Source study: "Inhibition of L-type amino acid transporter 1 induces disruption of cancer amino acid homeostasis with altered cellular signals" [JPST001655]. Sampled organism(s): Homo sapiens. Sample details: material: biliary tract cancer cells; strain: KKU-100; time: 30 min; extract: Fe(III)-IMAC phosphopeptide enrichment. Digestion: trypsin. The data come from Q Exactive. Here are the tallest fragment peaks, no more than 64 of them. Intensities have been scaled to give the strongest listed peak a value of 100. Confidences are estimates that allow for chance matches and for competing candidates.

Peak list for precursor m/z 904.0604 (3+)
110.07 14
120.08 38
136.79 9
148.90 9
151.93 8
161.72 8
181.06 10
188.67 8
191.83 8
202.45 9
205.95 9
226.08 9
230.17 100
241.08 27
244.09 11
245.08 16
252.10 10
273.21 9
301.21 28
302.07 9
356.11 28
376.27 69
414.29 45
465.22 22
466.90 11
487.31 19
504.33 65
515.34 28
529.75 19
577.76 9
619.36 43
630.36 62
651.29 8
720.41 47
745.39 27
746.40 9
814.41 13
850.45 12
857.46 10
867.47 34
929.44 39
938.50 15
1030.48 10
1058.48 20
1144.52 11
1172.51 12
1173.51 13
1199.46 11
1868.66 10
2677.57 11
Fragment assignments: 120.08 [F immonium], 226.08 [int EN-H2O], 230.17 [whole tag], 244.09 [int EN], 245.08 [int DE], 273.21 [a1], 301.21 [b1], 376.27 [y1], 414.29 [b2], 487.31 [y2-NH3], 504.33 [y2], 515.34 [b3], 619.36 [y3], 630.36 [b4], 720.41 [y4], 745.39 [b5], 814.41 [b6-H3PO4], 850.45 [y5-NH3], 867.47 [y5], 929.44 [b7-H3PO4], 938.50 [y6], 1058.48 [b8-H3PO4], 1172.51 [b9-H3PO4], 1173.51 [b9-H3PO4 13C]
Assignment: [TMT6plex]-ALTDDS[Phospho]DENEEEDAFTDQK[TMT6plex] - confident
Mods: a TMT 6/10/11-plex tag on the N-terminus, phosphorylation on S6 and a TMT 6/10/11-plex tag on K19
Precursor mass error: +0.4 ppm
Share of listed intensity explained: 72%
Cleavages seen: 11 of 18
Observed mass: 2709.159 Da
Stretches of unproven order: S6-D13